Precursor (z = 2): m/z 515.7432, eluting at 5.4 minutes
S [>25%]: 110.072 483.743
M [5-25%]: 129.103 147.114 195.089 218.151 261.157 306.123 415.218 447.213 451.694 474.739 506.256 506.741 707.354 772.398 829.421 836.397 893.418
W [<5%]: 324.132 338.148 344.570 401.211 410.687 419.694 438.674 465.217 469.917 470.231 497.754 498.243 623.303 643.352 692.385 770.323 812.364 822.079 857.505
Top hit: HGEGGKGM[Oxidation]GGK
Probability correct: 0.99
Modifications: oxidation on M8; Monoisotopic mass: 1029.4662 Da; Backbone bonds with an ion: 6 of 10; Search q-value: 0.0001; Source protein: EF hand domain protein (DVU_2411, Q729E0); Position in protein: 75-85; Taxon: Nitratidesulfovibrio vulgaris; Neutral mass: 1029.472 Da; Residues the ladder does not order: G4-K6, G7-M8
Peak identities: {"147.114": "y1+", "261.157": "y3+", "465.217": "y5+", "707.354": "y8+", "836.397": "y9+", "893.418": "y10+", "447.213": "y10++", "195.089": "b2+", "324.132": "b3+", "770.323": "b8+", "129.103": "y1-H2O+", "643.352": "y8-CH4SO+", "772.398": "y9-CH4SO+", "829.421": "y10-CH4SO+", "306.123": "b3-H2O+", "483.743": "p-CH4SO++", "506.741": "p-H2O++", "110.072": "imm H"}

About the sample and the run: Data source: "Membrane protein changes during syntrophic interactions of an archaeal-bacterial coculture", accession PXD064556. Organisms in this study: Nitratidesulfovibrio vulgaris str. Hildenborough and Methanococcus maripaludis S2. Conditions of this sample: material: whole cells; medium: CCMA medium, anaerobic, 37 °C; time: stationary phase. The proteins were cleaved with trypsin. The peptide ions were fragmented by HCD; the mass spectrometer was Orbitrap Exploris 480.